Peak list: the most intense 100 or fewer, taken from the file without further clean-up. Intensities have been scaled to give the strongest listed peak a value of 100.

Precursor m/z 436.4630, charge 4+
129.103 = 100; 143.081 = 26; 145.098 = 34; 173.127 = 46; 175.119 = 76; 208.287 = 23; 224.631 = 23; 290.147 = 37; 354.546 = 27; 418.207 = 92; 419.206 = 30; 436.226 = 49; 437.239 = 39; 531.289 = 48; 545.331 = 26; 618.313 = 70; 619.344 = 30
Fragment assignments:
175.119  y1
290.147  y2
418.207  y3
531.289  y4
618.313  y5
419.206  y3 13C
Peptide matches:
  TKEQHEADSVSLQDR - 90%
Modifications: none
Elemental formula: C70H115N23O29
Precursor mass error: -0.1 ppm
Matched intensity: 45%
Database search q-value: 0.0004
Organism: Streptococcus pneumoniae
Residues whose order the peaks leave open: T1-V10

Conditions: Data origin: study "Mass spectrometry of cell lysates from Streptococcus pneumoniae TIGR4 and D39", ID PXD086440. The study covers Streptococcus pneumoniae TIGR4 and Streptococcus pneumoniae D39. Cell lysates of Streptococcus pneumoniae strains TIGR4, a TIGR4 prp deletion mutant and D39 were fractionated by size-exclusion chromatography to identify an unknown protease. Protein bands from SDS-PAGE of the collected fractions were excised and identified by LC-MS/MS. The peptides result from digestion with trypsin. Instrument: Q Exactive HF, HCD.